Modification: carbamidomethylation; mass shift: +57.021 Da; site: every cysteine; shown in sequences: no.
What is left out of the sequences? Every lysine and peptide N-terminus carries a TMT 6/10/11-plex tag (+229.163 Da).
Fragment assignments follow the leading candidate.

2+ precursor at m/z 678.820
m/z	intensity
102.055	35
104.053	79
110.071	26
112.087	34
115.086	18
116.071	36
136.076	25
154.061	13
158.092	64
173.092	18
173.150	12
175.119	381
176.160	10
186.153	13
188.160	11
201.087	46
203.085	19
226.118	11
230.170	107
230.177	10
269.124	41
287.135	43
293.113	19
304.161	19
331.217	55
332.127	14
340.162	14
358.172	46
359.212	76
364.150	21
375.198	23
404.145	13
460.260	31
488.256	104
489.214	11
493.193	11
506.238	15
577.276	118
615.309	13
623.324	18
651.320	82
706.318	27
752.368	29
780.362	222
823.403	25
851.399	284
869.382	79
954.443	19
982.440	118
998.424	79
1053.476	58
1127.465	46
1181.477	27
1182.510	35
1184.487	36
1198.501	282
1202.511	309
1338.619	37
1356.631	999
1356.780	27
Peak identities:
175.119	y1
304.161	y2
375.198	y3
506.238	y4
577.276	y5
706.318	y6
869.382	y7
998.424	y8
359.212	b1
488.256	b2
651.320	b3
780.362	b4
851.399	b5
982.440	b6
1053.476	b7
1182.510	b8
158.092	y1-NH3
287.135	y2-NH3
358.172	y3-NH3
489.214	y4-NH3
331.217	a1
460.260	a2
623.324	a3
752.368	a4
823.403	a5
954.443	a6
1356.631	parent
173.092	int EA-CO
201.087	int EA
203.085	int AM
293.113	int Q(+0.98)Y
332.127	int EAM
364.150	int YEA
493.193	int Q(+0.98)YEA
102.055	imm(E)
104.053	imm(M)
112.087	imm(R-NH3)
136.076	imm(Y)
230.170	tag ion
Possible peptides: {"EQ(+0.98)YEAMAER": "confident, 99%"}
Modifications: deamidation on Q2
Theoretical neutral mass: 1355.6230 Da
Cleavages seen: 8 of 8
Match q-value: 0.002
Order not shown by the fragments: none

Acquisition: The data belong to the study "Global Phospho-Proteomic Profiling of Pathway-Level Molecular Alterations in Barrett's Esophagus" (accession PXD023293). Sample species: Homo sapiens. Sample details: material: esophageal biopsy; multiplexed: Barrett's esophagus, paired adjacent normal and non-Barrett's control biopsies. Cleaved with trypsin. The data come from Q Exactive HF-X. Processing: isotope clusters collapsed and converted to charge 1; other peaks left as measured.